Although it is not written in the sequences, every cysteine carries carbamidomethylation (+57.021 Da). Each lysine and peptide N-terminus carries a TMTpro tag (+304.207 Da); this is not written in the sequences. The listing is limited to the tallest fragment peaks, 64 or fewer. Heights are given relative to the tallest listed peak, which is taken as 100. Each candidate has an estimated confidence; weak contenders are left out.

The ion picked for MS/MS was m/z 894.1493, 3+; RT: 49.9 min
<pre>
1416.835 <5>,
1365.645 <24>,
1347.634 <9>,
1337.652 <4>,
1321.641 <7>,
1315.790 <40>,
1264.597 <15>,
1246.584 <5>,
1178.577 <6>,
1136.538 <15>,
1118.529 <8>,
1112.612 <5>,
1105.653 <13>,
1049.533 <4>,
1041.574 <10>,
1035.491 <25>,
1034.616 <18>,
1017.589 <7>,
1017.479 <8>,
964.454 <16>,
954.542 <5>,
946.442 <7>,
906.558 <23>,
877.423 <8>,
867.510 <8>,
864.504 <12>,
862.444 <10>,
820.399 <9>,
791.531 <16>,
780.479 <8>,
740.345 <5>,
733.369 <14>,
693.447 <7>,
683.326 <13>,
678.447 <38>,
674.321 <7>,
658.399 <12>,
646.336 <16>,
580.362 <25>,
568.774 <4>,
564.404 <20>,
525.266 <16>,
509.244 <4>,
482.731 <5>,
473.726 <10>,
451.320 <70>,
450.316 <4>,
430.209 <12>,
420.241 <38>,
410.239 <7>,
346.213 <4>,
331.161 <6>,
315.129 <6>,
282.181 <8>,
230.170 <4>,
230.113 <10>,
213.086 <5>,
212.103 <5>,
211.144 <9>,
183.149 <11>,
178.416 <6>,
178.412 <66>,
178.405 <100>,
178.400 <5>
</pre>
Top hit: DPESSGSATQTPLAQDINIK, 99%
Mods: only the fixed ones
Molecular formula: C102[13C]14H192N26[15N]4O41
Precursor error: +1.8 ppm
Intensity explained: 61%
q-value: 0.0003
Protein match: Mastermind-like protein 1 (MAML1, Q92585)
Precursor neutral mass: 2679.426 Da
Annotation:
  451.320 y1+
  564.404 y2+
  678.447 y3+
  791.531 y4+
  906.558 y5+
  1034.616 y6+
  1105.653 y7+
  1315.790 y9+
  658.399 y9++
  1416.835 y10+
  420.241 b1+
  646.336 b3+
  733.369 b4+
  820.399 b5+
  877.423 b6+
  964.454 b7+
  1035.491 b8+
  1136.538 b9+
  1264.597 b10+
  1365.645 b11+
  1017.589 y6-NH3+
  946.442 b7-H2O+
  1017.479 b8-H2O+
  1118.529 b9-H2O+
  1246.584 b10-H2O+
  1347.634 b11-H2O+
  1337.652 a11+
  183.149 internal-PL-CO
  211.144 internal-PL
  212.103 internal-TQ-H2O
  230.113 internal-TQ
  282.181 internal-PLA
  315.129 internal-AQD
  331.161 internal-TQT
  410.239 internal-PLAQ
  525.266 internal-PLAQD

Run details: Species of origin: Homo sapiens. Recorded for this sample: strain: HCT116; material: cell lysate; extract: soluble fraction after 48-58 °C heat gradient; multiplexed treatments: water control, O-acetyl-ADP-ribose, ADP-ribose, nicotinamide, NAD, AMP (1 mM each). The proteins were cleaved with trypsin. The instrument in this experiment was Orbitrap Fusion Lumos; ions were fragmented by HCD.